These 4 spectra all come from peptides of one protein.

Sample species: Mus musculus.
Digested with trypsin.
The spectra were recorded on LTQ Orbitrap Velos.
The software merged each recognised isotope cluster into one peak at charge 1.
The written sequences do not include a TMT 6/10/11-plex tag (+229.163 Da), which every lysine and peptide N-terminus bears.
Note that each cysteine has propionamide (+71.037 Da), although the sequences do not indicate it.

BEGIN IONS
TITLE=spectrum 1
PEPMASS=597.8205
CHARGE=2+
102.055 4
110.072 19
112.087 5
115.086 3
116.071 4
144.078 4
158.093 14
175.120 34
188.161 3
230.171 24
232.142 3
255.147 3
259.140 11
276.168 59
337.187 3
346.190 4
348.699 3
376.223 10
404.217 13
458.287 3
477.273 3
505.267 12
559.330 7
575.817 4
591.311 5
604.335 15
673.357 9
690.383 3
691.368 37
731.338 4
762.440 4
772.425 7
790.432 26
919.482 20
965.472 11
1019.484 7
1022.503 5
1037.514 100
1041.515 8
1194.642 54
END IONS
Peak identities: [(175.12, "y1 +R"), (276.17, "y2 +T"), (591.31, "y5 +SVE"), (690.38, "y6 +V"), (404.22, "b1 +C"), (505.27, "b2 +T"), (604.34, "b3 +V"), (691.37, "b4 +S"), (790.43, "b5 +V"), (919.48, "b6 +E"), (158.09, "y1-NH3"), (259.14, "y2-NH3"), (673.36, "b4-H2O"), (772.43, "b5-H2O"), (376.22, "a1"), (477.27, "a2"), (762.44, "a5"), (1194.64, "parent"), (102.06, "E immonium"), (112.09, "R-NH3 immonium"), (230.17, "intact tag")]
Proposed peptide: CTVSVETR (firm, 99%)

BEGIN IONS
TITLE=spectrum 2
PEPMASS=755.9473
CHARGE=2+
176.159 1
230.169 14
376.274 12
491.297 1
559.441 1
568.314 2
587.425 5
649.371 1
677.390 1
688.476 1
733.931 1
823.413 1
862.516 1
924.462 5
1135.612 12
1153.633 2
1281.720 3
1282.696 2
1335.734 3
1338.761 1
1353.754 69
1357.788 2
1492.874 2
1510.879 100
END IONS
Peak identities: [(376.27, "y1 +K"), (491.30, "y2 +D"), (649.37, "y4 +AS"), (823.41, "y5 +C"), (924.46, "y6 +T"), (587.43, "b1 +K"), (688.48, "b2 +T"), (862.52, "b3 +C"), (1135.61, "b6 +ASD"), (568.31, "b6++"), (1510.88, "parent"), (230.17, "intact tag")]
Proposed peptide: KTCASDK (firm, 99%)

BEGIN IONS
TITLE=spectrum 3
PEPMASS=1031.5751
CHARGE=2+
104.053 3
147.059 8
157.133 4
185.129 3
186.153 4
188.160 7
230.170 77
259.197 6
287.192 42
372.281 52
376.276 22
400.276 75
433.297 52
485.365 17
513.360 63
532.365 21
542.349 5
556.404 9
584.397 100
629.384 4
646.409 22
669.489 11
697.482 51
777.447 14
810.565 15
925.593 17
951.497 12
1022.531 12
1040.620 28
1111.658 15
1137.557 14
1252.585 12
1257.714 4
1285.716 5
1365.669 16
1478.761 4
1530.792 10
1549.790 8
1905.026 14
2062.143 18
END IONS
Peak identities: [(376.28, "y1 +K"), (433.30, "y2 +G"), (532.37, "y3 +V"), (646.41, "y4 +N"), (777.45, "y5 +M"), (951.50, "y6 +C"), (1022.53, "y7 +A"), (1137.56, "y8 +D"), (1252.59, "y9 +D"), (1365.67, "y10 +L"), (1478.76, "y11 +I"), (1549.79, "y12 +A"), (287.19, "b1 +G"), (400.28, "b2 +I"), (513.36, "b3 +I"), (584.40, "b4 +A"), (697.48, "b5 +I"), (810.57, "b6 +L"), (925.59, "b7 +D"), (1040.62, "b8 +D"), (1111.66, "b9 +A"), (1530.79, "b12 +CMN"), (629.38, "y4-NH3"), (259.20, "a1"), (372.28, "a2"), (485.37, "a3"), (556.40, "a4"), (669.49, "a5"), (2062.14, "parent"), (157.13, "internal-IA-CO"), (185.13, "internal-IA"), (104.05, "M immonium"), (230.17, "intact tag")]
Proposed peptide: GIIAILDDACMNVGK (firm, 99%)

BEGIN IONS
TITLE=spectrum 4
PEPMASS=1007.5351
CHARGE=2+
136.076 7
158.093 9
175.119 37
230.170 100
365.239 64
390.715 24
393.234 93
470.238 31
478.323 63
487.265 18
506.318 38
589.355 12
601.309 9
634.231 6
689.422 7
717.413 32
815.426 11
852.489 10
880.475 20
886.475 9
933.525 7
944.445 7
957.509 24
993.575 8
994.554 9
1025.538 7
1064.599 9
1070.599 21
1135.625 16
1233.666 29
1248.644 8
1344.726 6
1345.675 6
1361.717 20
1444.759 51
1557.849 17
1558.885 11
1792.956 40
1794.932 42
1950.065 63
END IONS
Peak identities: [(175.12, "y1 +R"), (487.27, "y4 +PSQ"), (601.31, "y5 +N"), (886.48, "y8 +AIT"), (957.51, "y9 +A"), (1070.60, "y10 +I"), (1233.67, "y11 +Y"), (1361.72, "y12 +Q"), (393.23, "b1 +Y"), (506.32, "b2 +I"), (158.09, "y1-NH3"), (470.24, "y4-NH3"), (1444.76, "y13-CH4SO"), (1557.85, "y14-CH4SO"), (589.36, "b3-CH4SO"), (717.41, "b4-CH4SO"), (880.48, "b5-CH4SO"), (1064.60, "b7-CH4SO"), (365.24, "a1"), (478.32, "a2"), (136.08, "Y immonium"), (230.17, "intact tag")]
Proposed peptide: YIM(+15.99)QYIAAITNPSQR (firm, 99%)

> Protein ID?
Unconventional myosin-Id (Myo1d, Q5SYD0).

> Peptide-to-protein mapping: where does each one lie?
YIMQYIAAITNPSQR (114-128), GIIAILDDACMNVGK (451-465), KTCASDK (489-495), CTVSVETR (977-984).

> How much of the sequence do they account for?
Coverage: 45 of 1006 residues, 4%.